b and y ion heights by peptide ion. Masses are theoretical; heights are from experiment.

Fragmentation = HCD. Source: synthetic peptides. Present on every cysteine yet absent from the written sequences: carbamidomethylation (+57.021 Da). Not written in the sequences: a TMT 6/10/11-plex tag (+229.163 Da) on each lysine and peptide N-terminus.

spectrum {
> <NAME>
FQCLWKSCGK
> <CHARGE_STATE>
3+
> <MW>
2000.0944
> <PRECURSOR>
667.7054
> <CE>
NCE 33
#ProductMz|Rel. Int.|assignment
376.276|62.99|y1
377.239|50.98|b1
433.297|52.00|y2
505.297|40.99|b2
519.312|39.99|y5++
593.328|37.99|y3
612.352|62.99|y6++
661.378|79.98|b6++
665.328|36.01|b3
668.894|93.02|y7++
680.360|100.00|y4
704.894|26.00|b7++
748.910|56.98|y8++
778.412|28.00|b4
812.939|72.02|y9++
964.491|17.00|b5
}

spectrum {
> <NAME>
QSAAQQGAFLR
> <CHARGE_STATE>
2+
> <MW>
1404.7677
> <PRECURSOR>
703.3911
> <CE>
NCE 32
#ProductMz|Rel. Int.|assignment
175.119|68.99|y1
288.203|6.00|y2
358.229|72.02|b1
435.271|8.00|y3
445.261|28.00|b2
506.309|4.00|y4
516.298|30.00|b3
563.330|14.00|y5
587.335|30.00|b4
691.389|15.00|y6
715.394|37.01|b5
819.447|18.01|y7
843.452|25.00|b6
890.484|31.01|y8
900.474|18.99|b7
961.521|31.01|y9
971.511|56.01|b8
1048.553|100.00|y10
1118.579|37.01|b9
1231.663|30.00|b10
}

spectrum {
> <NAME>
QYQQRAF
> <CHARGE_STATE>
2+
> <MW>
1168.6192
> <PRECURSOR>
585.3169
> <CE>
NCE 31
#ProductMz|Rel. Int.|assignment
166.086|15.00|y1
237.123|15.00|y2
325.174|9.00|y5++
358.229|38.99|b1
393.224|7.00|y3
467.259|100.00|b5++
502.777|26.00|b6++
521.283|50.98|y4
649.342|81.01|y5
777.409|37.99|b4
812.405|58.01|y6
}

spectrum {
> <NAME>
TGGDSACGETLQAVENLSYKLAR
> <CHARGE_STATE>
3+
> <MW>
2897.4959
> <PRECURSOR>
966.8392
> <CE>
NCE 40
#ProductMz|Rel. Int.|assignment
175.119|72.02|y1
331.218|23.00|b1
560.288|87.99|b4
647.320|58.98|b5
716.498|15.00|y4
718.357|93.02|b6
878.388|58.98|b7
935.409|45.00|b8
966.593|100.00|y6
1064.452|52.98|b9
1079.677|22.00|y7
1165.499|50.98|b10
1193.720|43.99|y8
1278.583|18.01|b11
1322.763|58.01|y9
1421.831|40.99|y10
1492.869|39.99|y11
}

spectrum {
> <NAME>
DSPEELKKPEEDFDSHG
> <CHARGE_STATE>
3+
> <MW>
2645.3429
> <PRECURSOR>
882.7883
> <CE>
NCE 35
#ProductMz|Rel. Int.|assignment
213.098|100.00|y2
300.130|48.00|y3
345.197|79.00|b1
415.157|13.00|y4
432.229|34.01|b2
529.282|2.00|b3
562.226|17.00|y5
629.358|14.00|b7++
658.325|17.00|b4
677.253|6.00|y6
787.367|24.00|b5
806.295|3.00|y7
807.987|20.00|b8++
873.957|2.00|y11++
900.451|10.00|b6
921.035|3.00|b10++
985.556|4.00|b11++
995.020|3.00|y13++
1032.391|13.00|y9
1043.070|16.00|b12++
1059.541|3.00|y14++
1108.068|3.00|y15++
1116.604|3.00|b13++
1151.584|4.00|y16++
1174.117|20.00|b14++
1217.633|4.00|b15++
1257.709|8.00|b7
1389.648|3.00|y10
}

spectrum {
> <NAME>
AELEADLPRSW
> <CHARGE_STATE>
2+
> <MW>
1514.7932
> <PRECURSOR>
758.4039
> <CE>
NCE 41
#ProductMz|Rel. Int.|assignment
205.097|6.00|y1
292.129|5.00|y2
301.207|18.99|b1
430.250|38.99|b2
448.230|3.00|y3
543.334|18.99|b3
545.283|22.00|y4
612.843|4.00|b9++
658.367|79.00|y5
672.377|33.01|b4
743.414|13.00|b5
773.394|3.00|y6
844.431|9.00|y7
858.441|100.00|b6
971.525|10.00|b7
973.474|4.00|y8
1086.558|8.00|y9
1215.600|3.00|y10
}

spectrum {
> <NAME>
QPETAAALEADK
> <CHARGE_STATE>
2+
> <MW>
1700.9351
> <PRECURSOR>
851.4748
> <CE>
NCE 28
#ProductMz|Rel. Int.|assignment
358.229|100.00|b1
376.276|50.00|y1
455.282|1.00|b2
491.303|7.00|y2
562.340|13.00|y3
584.324|8.00|b3
672.864|8.00|y11++
685.372|5.00|b4
691.382|9.00|y4
756.409|7.00|b5
804.466|8.00|y5
827.446|8.00|b6
875.504|9.00|y6
898.483|7.00|b7
946.541|7.00|y7
1011.567|4.00|b8
1017.578|5.00|y8
1118.625|6.00|y9
1140.610|5.00|b9
1211.647|2.00|b10
1326.674|12.00|b11
1344.721|33.01|y11
}

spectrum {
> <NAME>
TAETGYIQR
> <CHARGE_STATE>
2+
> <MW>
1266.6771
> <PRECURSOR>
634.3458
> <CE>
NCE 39
#ProductMz|Rel. Int.|assignment
175.119|100.00|y1
303.178|11.00|y2
331.218|37.01|b1
402.255|15.00|b2
416.262|6.00|y3
531.298|34.01|b3
579.325|4.00|y4
632.345|15.00|b4
636.346|11.00|y5
689.367|77.00|b5
737.394|37.99|y6
852.430|99.02|b6
866.437|12.00|y7
937.474|35.01|y8
965.514|31.01|b7
1093.573|20.00|b8
}

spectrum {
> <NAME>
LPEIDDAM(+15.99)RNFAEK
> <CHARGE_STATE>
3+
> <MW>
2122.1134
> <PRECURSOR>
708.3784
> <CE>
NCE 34
#ProductMz|Rel. Int.|assignment
343.254|100.00|b1
376.276|22.00|y1
440.307|2.00|b2
497.288|7.00|y6++
505.318|13.00|y2
569.350|13.00|b3
576.355|16.00|y3
606.324|30.00|y8++
643.834|4.00|b9++
663.837|24.00|y9++
682.434|6.00|b4
721.351|2.00|y10++
723.424|11.00|y4
777.893|3.00|y11++
797.461|24.00|b5
837.467|11.00|y5
842.414|6.00|y12++
874.430|1.00|b13++
890.940|29.00|y13++
912.488|25.00|b6
983.525|14.00|b7
1130.560|1.00|b8
}

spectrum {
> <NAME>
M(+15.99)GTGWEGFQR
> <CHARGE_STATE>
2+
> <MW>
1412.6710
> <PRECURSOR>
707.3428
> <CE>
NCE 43
#ProductMz|Rel. Int.|assignment
175.119|100.00|y1
303.178|15.00|y2
377.206|6.00|b1
434.227|4.00|b2
450.246|8.00|y3
507.267|87.99|y4
535.275|4.00|b3
592.296|8.00|b4
636.310|12.00|y5
778.376|4.00|b5
822.389|5.00|y6
879.411|47.00|y7
964.440|5.00|b7
980.458|8.00|y8
1037.480|35.01|y9
}

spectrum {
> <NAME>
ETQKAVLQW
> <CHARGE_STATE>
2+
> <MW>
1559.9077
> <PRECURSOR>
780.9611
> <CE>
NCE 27
#ProductMz|Rel. Int.|assignment
333.156|4.00|y2
359.213|6.00|b1
446.240|1.00|y3
460.260|2.00|b2
473.292|6.00|b4++
508.811|13.00|b5++
558.345|40.99|b6++
588.319|3.00|b3
614.887|52.00|b7++
678.916|100.00|b8++
945.577|3.00|b4
973.603|4.00|y6
1016.614|7.00|b5
1101.662|2.00|y7
1115.682|12.00|b6
1202.709|8.00|y8
1228.767|13.00|b7
1356.825|1.00|b8
}

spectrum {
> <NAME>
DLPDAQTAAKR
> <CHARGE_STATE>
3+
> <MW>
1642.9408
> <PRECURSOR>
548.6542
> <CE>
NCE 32
#ProductMz|Rel. Int.|assignment
175.119|14.82|y1
337.729|1.85|y4++
345.197|16.66|b1
458.281|18.52|b2
487.801|100.00|y7++
545.314|1.85|y8++
593.841|25.93|y9++
650.383|33.33|y10++
670.361|72.22|b4
674.451|3.70|y4
735.422|22.22|b10++
741.398|14.82|b5
775.499|5.55|y5
869.457|7.41|b6
974.594|1.85|y7
1041.541|1.85|b8
1186.674|1.85|y9
}

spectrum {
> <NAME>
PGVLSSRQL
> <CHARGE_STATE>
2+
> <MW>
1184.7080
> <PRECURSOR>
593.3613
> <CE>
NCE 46
#ProductMz|Rel. Int.|assignment
132.102|34.01|y1
384.244|35.01|b2
416.262|16.00|y3
463.785|64.99|b7++
483.313|100.00|b3
527.814|20.00|b8++
590.326|27.00|y5
596.397|58.98|b4
683.429|41.99|b5
703.410|29.00|y6
770.461|37.01|b6
802.478|18.01|y7
859.500|24.00|y8
}